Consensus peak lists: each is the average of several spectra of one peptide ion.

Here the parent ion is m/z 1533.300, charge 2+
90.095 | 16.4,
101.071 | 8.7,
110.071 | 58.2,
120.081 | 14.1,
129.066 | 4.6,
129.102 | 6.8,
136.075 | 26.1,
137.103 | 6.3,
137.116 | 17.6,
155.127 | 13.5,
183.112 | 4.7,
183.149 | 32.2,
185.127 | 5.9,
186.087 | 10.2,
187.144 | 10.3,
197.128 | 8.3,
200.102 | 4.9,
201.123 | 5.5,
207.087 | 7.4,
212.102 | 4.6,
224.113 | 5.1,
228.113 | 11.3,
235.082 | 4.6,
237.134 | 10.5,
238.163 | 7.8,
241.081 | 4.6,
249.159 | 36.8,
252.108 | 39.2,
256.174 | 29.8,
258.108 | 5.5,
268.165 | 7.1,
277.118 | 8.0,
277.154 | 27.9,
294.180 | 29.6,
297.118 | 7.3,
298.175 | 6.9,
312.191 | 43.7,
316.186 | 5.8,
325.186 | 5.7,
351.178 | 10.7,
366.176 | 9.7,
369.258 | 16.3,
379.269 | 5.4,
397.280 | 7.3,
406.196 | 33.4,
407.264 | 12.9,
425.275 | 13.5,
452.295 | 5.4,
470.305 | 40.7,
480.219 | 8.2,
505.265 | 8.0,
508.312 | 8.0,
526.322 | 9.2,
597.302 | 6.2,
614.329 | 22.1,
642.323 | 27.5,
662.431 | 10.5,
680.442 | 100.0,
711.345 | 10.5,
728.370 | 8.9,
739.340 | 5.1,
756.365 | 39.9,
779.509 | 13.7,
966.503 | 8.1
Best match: YIEVHNPLSTTEAQFEGQEIVPITLTK[+8.0142] (confidence 99%)
Modified residues: a heavy SILAC label on K27; Formula: C132[13C]6H217N31[15N]2O45; Order not shown by the fragments: Y1-I2, P7-L8, S9-I20, P22-I23
Peak identities:
90.095 | 16.4 [n/a],
101.071 | 8.7 [Imm-Q],
110.071 | 58.2 [Imm-H],
120.081 | 14.1 [Imm-F],
129.066 | 4.6 [n/a],
129.102 | 6.8 [n/a],
136.075 | 26.1 [Imm-Y],
137.103 | 6.3 [n/a],
137.116 | 17.6 [y1-18],
155.127 | 13.5 [y1],
183.112 | 4.7 [internal LS-18],
183.149 | 32.2 [n/a],
185.127 | 5.9 [n/a],
186.087 | 10.2 [internal GQ],
187.144 | 10.3 [n/a],
197.128 | 8.3 [internal VP],
200.102 | 4.9 [internal AQ],
201.123 | 5.5 [internal LS],
207.087 | 7.4 [n/a],
212.102 | 4.6 [internal NP],
224.113 | 5.1 [internal HN-28],
228.113 | 11.3 [n/a],
235.082 | 4.6 [n/a],
237.134 | 10.5 [internal VH],
238.163 | 7.8 [y2-18],
241.081 | 4.6 [n/a],
249.159 | 36.8 [a2],
252.108 | 39.2 [internal HN],
256.174 | 29.8 [y2],
258.108 | 5.5 [internal QE],
268.165 | 7.1 [n/a],
277.118 | 8.0 [internal FE],
277.154 | 27.9 [b2],
294.180 | 29.6 [internal PIT-18],
297.118 | 7.3 [n/a],
298.175 | 6.9 [internal PLS],
312.191 | 43.7 [internal PIT],
316.186 | 5.8 [internal TLT],
325.186 | 5.7 [internal NPL],
351.178 | 10.7 [internal VHN],
366.176 | 9.7 [internal EVH],
369.258 | 16.3 [y3],
379.269 | 5.4 [n/a],
397.280 | 7.3 [n/a],
406.196 | 33.4 [b3],
407.264 | 12.9 [n/a],
425.275 | 13.5 [internal PITL],
452.295 | 5.4 [y4-18],
470.305 | 40.7 [y4],
480.219 | 8.2 [internal EVHN],
505.265 | 8.0 [b4],
508.312 | 8.0 [n/a],
526.322 | 9.2 [internal PITLT],
597.302 | 6.2 [n/a],
614.329 | 22.1 [a5],
642.323 | 27.5 [b5],
662.431 | 10.5 [y6-18],
680.442 | 100.0 [y6],
711.345 | 10.5 [n/a],
728.370 | 8.9 [a6],
739.340 | 5.1 [b6-17],
756.365 | 39.9 [b6],
779.509 | 13.7 [y7],
966.503 | 8.1 [b8]

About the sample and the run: The sample was obtained from Escherichia coli. Note that fragmentation was by HCD.